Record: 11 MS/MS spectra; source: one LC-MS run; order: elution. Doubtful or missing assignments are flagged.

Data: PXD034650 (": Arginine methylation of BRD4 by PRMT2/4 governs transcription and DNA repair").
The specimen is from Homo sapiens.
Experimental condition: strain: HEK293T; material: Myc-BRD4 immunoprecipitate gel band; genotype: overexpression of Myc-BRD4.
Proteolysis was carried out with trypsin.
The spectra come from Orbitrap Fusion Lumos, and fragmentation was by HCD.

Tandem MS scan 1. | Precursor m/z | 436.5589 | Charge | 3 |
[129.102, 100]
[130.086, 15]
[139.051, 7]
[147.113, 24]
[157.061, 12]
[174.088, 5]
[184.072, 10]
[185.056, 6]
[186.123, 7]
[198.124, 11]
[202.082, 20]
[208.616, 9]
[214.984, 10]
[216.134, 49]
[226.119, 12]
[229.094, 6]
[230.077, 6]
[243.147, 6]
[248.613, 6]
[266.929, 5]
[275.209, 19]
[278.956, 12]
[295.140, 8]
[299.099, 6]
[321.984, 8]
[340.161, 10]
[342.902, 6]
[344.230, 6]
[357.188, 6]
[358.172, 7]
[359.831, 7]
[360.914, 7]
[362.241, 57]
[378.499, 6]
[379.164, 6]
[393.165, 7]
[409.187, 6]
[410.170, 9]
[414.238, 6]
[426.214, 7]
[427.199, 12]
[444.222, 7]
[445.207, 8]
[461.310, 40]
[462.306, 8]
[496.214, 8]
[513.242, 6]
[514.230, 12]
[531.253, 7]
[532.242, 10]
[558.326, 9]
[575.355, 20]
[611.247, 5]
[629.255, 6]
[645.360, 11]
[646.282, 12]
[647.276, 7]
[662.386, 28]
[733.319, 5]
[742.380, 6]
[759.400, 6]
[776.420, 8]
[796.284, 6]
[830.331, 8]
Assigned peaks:
mz,ion
147.113,y1
275.209,y2
362.241,y3
461.310,y4
575.355,y5
662.386,y6
243.147,b2
357.188,b3
444.222,b4
531.253,b5
646.282,b6
733.319,b7
129.102,y1-H2O
130.086,y1-NH3
344.230,y3-H2O
558.326,y5-NH3
645.360,y6-NH3
759.400,y7-H2O
226.119,b2-NH3
340.161,b3-NH3
426.214,b4-H2O
427.199,b4-NH3
513.242,b5-H2O
514.230,b5-NH3
629.255,b6-NH3
830.331,b8-NH3
174.088,internal NS-CO
184.072,internal NS-H2O
198.124,internal SK-H2O
202.082,internal NS
216.134,internal SK
229.094,internal NN
Rank 1: KNNSSN[+0.9840]SNVSKK (moderate, 65%); alternatively KNN[+0.9840]SSNSNVSKK (very low, 25%)
Localization is not certain.
Species: Homo sapiens

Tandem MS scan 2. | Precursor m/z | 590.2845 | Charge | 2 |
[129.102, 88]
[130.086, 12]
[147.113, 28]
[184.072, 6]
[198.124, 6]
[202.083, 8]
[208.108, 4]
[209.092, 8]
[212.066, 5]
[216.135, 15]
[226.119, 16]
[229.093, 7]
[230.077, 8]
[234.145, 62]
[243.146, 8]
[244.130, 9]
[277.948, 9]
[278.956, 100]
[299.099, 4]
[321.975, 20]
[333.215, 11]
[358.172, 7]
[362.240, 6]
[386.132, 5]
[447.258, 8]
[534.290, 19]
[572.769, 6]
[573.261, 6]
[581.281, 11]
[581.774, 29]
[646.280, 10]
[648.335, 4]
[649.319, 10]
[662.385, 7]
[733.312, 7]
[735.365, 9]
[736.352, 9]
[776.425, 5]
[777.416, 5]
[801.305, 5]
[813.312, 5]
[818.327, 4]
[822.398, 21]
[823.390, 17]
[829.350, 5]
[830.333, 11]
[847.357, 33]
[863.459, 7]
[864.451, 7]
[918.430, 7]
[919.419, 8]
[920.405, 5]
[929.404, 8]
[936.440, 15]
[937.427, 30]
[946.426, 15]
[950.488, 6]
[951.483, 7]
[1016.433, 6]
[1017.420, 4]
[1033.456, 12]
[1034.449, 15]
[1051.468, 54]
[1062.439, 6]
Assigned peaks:
mz,ion
147.113,y1
234.145,y2
333.215,y3
447.258,y4
534.290,y5
648.335,y6
735.365,y7
822.398,y8
937.427,y9
1051.468,y10
243.146,b2
358.172,b3
646.280,b6
733.312,b7
847.357,b8
946.426,b9
1033.456,b10
129.102,y1-H2O
130.086,y1-NH3
216.135,y2-H2O
919.419,y9-H2O
920.405,y9-NH3
1034.449,y10-NH3
226.119,b2-NH3
829.350,b8-H2O
830.333,b8-NH3
929.404,b9-NH3
1016.433,b10-NH3
918.430,a9
581.281,prec-H2O²⁺
581.774,prec-NH3²⁺
184.072,internal SN-H2O
202.083,internal SN
230.077,internal NN[+0.9840]
Rank 1: KNN[+0.9840]SSNSNVSK (moderate, 65%); alternatively KN[+0.9840]NSSNSNVSK (very low, 25%)
Localization is not certain.
Species: Homo sapiens

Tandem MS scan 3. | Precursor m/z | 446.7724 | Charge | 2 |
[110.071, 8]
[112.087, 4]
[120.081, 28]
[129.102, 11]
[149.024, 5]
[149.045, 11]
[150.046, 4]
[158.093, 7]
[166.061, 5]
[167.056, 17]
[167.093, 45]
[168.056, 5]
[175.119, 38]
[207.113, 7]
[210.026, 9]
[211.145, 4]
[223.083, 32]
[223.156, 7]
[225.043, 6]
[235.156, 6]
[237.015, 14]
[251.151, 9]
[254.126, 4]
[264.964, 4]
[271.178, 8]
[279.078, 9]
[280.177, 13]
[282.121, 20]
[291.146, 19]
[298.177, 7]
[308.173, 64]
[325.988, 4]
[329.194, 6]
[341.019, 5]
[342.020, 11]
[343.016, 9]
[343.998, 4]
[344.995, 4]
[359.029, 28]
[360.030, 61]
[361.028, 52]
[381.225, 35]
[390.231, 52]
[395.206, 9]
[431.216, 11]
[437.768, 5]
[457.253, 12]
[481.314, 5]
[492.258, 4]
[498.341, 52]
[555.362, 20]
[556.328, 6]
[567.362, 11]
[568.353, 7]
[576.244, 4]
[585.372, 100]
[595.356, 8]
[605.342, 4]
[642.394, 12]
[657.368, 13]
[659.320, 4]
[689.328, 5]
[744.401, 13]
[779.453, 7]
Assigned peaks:
mz,ion
175.119,y1
498.341,y4
585.372,y5
779.453,y6
390.231,y6²⁺
308.173,b2
395.206,b3
492.258,b4
605.342,b5
158.093,y1-NH3
271.178,y2-NH3
481.314,y4-NH3
567.362,y5-H2O
381.225,y6-H2O²⁺
280.177,a2
437.768,prec-H2O²⁺
211.145,internal PI
254.126,internal H[+57.0215]S-CO
282.121,internal H[+57.0215]S
298.177,internal SPI
110.071,imm. H
112.087,imm. R-NH3
Rank 1: IH[+57.0215]SPIIR (moderate, 75%)

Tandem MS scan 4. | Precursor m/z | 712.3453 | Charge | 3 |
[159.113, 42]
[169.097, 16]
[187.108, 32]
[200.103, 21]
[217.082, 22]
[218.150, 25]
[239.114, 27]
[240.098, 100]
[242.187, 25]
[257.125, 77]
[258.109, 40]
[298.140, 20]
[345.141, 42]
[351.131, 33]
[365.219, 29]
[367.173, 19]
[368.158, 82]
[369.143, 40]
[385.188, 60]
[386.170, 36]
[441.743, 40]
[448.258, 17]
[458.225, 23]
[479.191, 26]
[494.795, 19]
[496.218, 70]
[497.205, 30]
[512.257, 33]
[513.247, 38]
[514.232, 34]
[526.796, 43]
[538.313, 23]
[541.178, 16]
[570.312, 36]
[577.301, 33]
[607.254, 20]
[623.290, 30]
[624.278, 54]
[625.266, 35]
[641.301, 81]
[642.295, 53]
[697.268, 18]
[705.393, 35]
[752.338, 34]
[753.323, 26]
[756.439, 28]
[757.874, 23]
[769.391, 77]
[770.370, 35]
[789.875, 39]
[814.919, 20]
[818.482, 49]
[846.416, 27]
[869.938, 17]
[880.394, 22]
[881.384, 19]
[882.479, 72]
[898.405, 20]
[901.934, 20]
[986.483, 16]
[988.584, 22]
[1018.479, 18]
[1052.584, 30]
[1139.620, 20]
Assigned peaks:
mz,ion
218.150,y2
365.219,y3
512.257,y4
641.301,y5
769.391,y6
882.479,y7
441.743,y7²⁺
1052.584,y9
526.796,y9²⁺
1139.620,y10
570.312,y10²⁺
789.875,y13²⁺
846.416,y14²⁺
1018.479,y17²⁺
187.108,b2
448.258,y4-CH4SO
577.301,y5-CH4SO
623.290,y5-H2O
624.278,y5-NH3
705.393,y6-CH4SO
818.482,y7-CH4SO
988.584,y9-CH4SO
494.795,y9-CH4SO²⁺
538.313,y10-CH4SO²⁺
757.874,y13-CH4SO²⁺
901.934,y15-NH3²⁺
986.483,y17-CH4SO²⁺
169.097,b2-H2O
298.140,b3-H2O
159.113,a2
345.141,internal SEQ
458.225,internal SEQL
Rank 1: VSEQLKC[+57.0215]C[+47.9847]SGILKEM[+15.9949]FAK (high, 85%)
Theoretical neutral mass: 2134.0108 Da
Species: Homo sapiens

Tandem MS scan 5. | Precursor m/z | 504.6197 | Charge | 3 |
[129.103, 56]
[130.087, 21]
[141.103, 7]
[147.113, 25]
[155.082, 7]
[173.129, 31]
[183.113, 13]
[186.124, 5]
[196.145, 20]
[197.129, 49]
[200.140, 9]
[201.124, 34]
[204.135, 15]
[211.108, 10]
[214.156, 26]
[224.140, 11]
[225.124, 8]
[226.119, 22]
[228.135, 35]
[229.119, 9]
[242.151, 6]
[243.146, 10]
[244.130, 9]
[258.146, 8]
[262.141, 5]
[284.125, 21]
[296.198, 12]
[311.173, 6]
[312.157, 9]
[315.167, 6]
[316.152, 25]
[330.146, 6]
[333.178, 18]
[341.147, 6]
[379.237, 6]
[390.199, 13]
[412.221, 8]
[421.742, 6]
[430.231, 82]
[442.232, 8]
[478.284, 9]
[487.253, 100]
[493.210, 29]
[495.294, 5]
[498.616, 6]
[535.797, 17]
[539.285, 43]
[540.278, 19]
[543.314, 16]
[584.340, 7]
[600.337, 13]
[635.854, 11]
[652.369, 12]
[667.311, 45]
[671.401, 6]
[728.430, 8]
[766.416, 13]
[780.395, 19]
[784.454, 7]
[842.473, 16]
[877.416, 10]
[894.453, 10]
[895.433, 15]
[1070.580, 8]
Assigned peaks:
mz,ion
147.113,y1
333.178,y2
390.199,y3
487.253,y4
244.130,y4²⁺
600.337,y5
728.430,y6
842.473,y7
421.742,y7²⁺
478.284,y8²⁺
1070.580,y9
535.797,y9²⁺
635.854,y11²⁺
242.151,b2
129.103,y1-H2O
130.087,y1-NH3
315.167,y2-H2O
316.152,y2-NH3
224.140,b2-H2O
225.124,b2-NH3
311.173,b3-H2O
312.157,b3-NH3
539.285,b5-H2O
652.369,b6-H2O
766.416,b7-H2O
214.156,a2
498.616,prec-H2O³⁺
341.147,internal PGE[+57.0215]
Rank 1: QLSLDINKLPGE[+57.0215]K (low, 45%); alternatively QLSLDINK[+57.0215]LPGEK (very low, 25%)
Localization is not certain.

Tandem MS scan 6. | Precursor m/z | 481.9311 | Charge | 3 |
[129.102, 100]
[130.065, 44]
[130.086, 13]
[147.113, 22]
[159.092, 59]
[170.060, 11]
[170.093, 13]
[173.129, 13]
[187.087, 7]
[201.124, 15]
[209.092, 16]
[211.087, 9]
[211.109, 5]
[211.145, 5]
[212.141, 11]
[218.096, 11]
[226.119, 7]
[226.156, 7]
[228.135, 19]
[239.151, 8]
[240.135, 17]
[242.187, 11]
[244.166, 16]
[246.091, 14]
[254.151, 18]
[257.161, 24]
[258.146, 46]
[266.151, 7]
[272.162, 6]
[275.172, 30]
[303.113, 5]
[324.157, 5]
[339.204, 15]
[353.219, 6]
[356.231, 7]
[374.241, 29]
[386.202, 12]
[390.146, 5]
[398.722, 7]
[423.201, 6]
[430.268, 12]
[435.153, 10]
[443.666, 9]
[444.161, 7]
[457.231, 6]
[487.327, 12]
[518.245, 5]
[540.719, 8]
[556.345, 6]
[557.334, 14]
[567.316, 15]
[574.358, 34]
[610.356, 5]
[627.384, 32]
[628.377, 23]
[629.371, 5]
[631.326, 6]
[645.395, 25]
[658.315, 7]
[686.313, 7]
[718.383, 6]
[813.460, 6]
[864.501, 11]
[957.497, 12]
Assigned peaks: none made
Rank 1: unassigned

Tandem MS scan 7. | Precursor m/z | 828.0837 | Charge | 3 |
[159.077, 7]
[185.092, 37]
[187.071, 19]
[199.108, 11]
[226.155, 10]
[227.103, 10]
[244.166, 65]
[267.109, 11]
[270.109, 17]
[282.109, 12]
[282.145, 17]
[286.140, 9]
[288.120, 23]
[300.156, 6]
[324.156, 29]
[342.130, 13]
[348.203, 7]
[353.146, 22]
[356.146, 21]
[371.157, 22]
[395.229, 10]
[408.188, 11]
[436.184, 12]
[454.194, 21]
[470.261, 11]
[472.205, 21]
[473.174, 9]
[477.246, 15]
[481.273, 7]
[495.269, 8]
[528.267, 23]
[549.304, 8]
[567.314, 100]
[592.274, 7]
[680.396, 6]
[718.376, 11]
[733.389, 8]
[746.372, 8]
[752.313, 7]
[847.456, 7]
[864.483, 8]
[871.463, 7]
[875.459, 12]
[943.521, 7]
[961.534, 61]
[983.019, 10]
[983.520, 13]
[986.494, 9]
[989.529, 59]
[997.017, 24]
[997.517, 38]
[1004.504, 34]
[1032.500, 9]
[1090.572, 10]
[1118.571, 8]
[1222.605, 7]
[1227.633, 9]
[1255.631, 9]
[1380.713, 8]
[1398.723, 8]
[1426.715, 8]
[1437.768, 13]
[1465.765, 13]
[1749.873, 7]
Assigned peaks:
mz,ion
244.166,y2
470.261,y4
567.314,y5
680.396,y6
989.529,y9
495.269,y9²⁺
1118.571,y10
1255.631,y11
1465.765,y13
733.389,y13²⁺
997.017,y18²⁺
187.071,b2
288.120,b3
226.155,y2-H2O
549.304,y5-H2O
875.459,y8-NH3
270.109,b3-H2O
371.157,b4-H2O
472.205,b5-H2O
159.077,a2
199.108,internal TP
227.103,internal EP
267.109,internal HE
282.145,internal TTP-H2O
300.156,internal TTP
324.156,internal EPP
348.203,internal PIH
477.246,internal PIHE
528.267,internal PTTID
997.517,y18²⁺+i
Rank 1: ADTTTPTTIDPIHEPPS[+27.9949]LPPEPK (very low, 10%); alternatively ADTTTPT[+27.9949]TIDPIHEPPSLPPEPK (very low, 10%); alternatively ADTTTPTT[+27.9949]IDPIHEPPSLPPEPK (very low, 10%)
Localization is not certain.

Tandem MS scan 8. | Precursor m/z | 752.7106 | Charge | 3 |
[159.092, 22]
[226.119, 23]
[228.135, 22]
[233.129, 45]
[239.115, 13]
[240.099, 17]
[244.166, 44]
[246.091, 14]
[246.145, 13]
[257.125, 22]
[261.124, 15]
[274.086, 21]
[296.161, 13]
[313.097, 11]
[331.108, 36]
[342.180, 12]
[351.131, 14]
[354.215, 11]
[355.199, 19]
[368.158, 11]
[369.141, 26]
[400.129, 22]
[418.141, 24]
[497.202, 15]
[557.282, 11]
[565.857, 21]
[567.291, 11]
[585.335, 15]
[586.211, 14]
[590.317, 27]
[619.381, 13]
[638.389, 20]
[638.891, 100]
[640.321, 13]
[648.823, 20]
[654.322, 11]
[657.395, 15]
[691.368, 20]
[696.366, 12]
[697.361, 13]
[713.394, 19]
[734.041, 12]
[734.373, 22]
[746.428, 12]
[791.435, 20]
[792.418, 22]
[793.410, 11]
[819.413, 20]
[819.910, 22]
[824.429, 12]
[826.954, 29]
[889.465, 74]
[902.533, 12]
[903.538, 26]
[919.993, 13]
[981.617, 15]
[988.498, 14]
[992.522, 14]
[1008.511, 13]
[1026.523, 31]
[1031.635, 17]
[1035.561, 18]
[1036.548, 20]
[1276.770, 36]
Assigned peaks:
mz,ion
590.317,y6
691.368,y7
792.418,y8
889.465,y9
1026.523,y10
791.435,y15²⁺
826.954,y16²⁺
919.993,y17²⁺
274.086,b2
331.108,b3
418.141,b4
1008.511,y10-H2O
313.097,b3-H2O
400.129,b4-H2O
586.211,b5-H2O
246.091,a2
159.092,imm. W
Rank 1: [+27.9949]-NMGSWASLVQKHPTTPSSTAK (high, 90%)
Theoretical neutral mass: 2255.1005 Da
Species: Homo sapiens

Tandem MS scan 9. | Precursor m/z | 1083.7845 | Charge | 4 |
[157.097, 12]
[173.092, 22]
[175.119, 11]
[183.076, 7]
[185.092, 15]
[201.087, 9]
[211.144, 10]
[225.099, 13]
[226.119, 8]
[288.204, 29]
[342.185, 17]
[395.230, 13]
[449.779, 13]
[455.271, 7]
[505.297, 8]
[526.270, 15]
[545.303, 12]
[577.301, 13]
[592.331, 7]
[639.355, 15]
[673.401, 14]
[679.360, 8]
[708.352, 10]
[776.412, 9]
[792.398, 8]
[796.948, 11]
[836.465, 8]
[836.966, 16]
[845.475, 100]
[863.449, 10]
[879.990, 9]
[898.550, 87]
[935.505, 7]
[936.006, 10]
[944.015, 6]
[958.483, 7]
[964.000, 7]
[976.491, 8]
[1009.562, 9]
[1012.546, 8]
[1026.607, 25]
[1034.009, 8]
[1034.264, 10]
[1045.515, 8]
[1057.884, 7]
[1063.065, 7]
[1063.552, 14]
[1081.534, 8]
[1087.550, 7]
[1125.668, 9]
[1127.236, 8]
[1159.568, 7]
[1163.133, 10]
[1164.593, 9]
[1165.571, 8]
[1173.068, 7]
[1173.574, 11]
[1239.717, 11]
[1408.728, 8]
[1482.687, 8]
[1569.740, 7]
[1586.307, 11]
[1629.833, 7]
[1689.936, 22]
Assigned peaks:
mz,ion
175.119,y1
288.204,y2
545.303,y4
673.401,y5
898.550,y7
449.779,y7²⁺
1026.607,y8
1125.668,y9
1239.717,y10
796.948,y13²⁺
1689.936,y14
845.475,y14²⁺
201.087,b2
976.491,b9
505.297,y8-NH3²⁺
836.465,y14-H2O²⁺
836.966,y14-NH3²⁺
879.990,y15-H3PO4²⁺
944.015,y16-H3PO4²⁺
1012.546,y17-H3PO4²⁺
1063.065,y18-H3PO4²⁺
1163.133,y20-H3PO4²⁺
1586.307,y27-H3PO4²⁺
1629.833,y28-H3PO4²⁺
183.076,b2-H2O
577.301,b6-H2O
958.483,b9-H2O
1045.515,b10-H2O
1165.571,b21-H2O²⁺
173.092,a2
157.097,internal PS-CO
185.092,internal PS
211.144,internal PL
225.099,internal HS
226.119,internal PQ
342.185,internal PLM
395.230,internal PSPL
455.271,internal PLMI
526.270,internal PSPLM
592.331,internal PLMIH
639.355,internal PSPLMI
679.360,internal PLMIHS
Rank 1: EAPSPLMIHSPQMSQFQSLTHQS[+79.9663]PPQQNVQPKKQELR (very high, 99%)
Theoretical neutral mass: 4331.0981 Da
Species: Homo sapiens

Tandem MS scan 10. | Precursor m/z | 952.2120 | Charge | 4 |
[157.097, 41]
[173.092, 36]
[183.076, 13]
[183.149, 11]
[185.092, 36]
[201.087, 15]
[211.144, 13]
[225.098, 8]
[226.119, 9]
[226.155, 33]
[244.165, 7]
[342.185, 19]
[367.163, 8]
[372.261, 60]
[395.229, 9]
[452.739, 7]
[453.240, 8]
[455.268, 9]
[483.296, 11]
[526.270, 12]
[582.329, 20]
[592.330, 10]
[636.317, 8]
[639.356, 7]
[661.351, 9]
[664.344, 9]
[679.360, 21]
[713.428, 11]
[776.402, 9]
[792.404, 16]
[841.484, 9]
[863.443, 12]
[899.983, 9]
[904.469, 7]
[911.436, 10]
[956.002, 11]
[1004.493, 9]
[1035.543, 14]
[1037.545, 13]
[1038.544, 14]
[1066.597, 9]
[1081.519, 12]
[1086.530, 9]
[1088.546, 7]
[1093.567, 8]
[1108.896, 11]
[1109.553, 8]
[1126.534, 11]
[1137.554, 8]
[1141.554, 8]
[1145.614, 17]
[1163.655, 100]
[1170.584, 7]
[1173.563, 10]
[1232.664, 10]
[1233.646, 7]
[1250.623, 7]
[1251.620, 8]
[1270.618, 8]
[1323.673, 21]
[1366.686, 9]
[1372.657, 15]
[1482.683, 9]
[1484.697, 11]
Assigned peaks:
mz,ion
372.261,y3
713.428,y6
841.484,y7
1066.597,y9
1163.655,y10
582.329,y10²⁺
1086.530,y18²⁺
201.087,b2
483.296,y4-NH3
1232.664,y11-H3PO4
899.983,y16-H3PO4²⁺
1004.493,y17-NH3²⁺
1037.545,y18-H3PO4²⁺
1141.554,y19-H2O²⁺
1366.686,y24-H3PO4²⁺
183.076,b2-H2O
367.163,b4-H2O
1270.618,b12-H2O
173.092,a2
157.097,internal PS-CO
183.149,internal PL-CO
185.092,internal PS
211.144,internal PL
225.098,internal HS
226.119,internal PQ
226.155,internal PK
342.185,internal PLM
395.229,internal PSPL
455.268,internal PLMI
526.270,internal PSPLM
592.330,internal PLMIH
639.356,internal PSPLMI
664.344,internal PPQQNV
679.360,internal PLMIHS
Rank 1: EAPSPLMIHSPQMSQFQSLTHQS[+79.9663]PPQQNVQPKK (low, 55%); alternatively EAPSPLMIHSPQMSQFQS[+79.9663]LTHQSPPQQNVQPKK (very low, 20%); alternatively EAPSPLMIHSPQMSQFQSLT[+79.9663]HQSPPQQNVQPKK (very low, 10%)
Localization is not certain.
Species: Homo sapiens

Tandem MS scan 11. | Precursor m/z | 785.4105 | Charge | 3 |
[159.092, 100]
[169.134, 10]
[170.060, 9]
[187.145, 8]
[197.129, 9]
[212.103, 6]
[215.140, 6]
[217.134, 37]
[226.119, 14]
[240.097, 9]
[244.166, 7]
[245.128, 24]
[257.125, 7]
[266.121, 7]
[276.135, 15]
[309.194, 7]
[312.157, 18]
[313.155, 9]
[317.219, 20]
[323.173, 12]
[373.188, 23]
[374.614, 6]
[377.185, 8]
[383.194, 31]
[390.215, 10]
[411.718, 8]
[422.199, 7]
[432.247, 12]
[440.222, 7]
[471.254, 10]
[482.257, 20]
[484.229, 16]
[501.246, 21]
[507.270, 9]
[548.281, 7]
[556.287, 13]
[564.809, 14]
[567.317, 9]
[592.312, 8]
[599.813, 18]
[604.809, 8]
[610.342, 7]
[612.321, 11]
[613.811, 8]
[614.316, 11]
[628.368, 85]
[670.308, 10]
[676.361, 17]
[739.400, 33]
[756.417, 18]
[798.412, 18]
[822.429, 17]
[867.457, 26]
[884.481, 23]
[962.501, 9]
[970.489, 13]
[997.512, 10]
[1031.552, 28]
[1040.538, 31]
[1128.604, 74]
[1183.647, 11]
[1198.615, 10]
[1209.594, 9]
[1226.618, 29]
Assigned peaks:
mz,ion
317.219,y3
432.247,y4
628.368,y6
756.417,y7
884.481,y8
1031.552,y9
1128.604,y10
564.809,y10²⁺
215.140,b2
822.429,b6
411.718,b6²⁺
1040.538,b8
1226.618,b9
613.811,b9²⁺
739.400,y7-NH3
867.457,y8-NH3
507.270,y9-H2O²⁺
556.287,y10-NH3²⁺
197.129,b2-H2O
676.361,b5-H2O
1209.594,b9-NH3
604.809,b9-H2O²⁺
187.145,a2
1198.615,a9
217.134,internal PF-CO
226.119,internal QP
245.128,internal PF
257.125,internal QQ
276.135,internal QF
312.157,internal PVD
373.188,internal PFQ
383.194,internal PVDA
484.229,internal HQFA
501.246,internal PFQQ
159.092,imm. W
614.316,b9²⁺+i
Rank 1: TLWK[+27.9949]HQFAWPFQQPVDAVK (moderate, 80%); alternatively [+27.9949]-TLWKHQFAWPFQQPVDAVK (very low, 5%)
Localization is not certain.
Species: Homo sapiens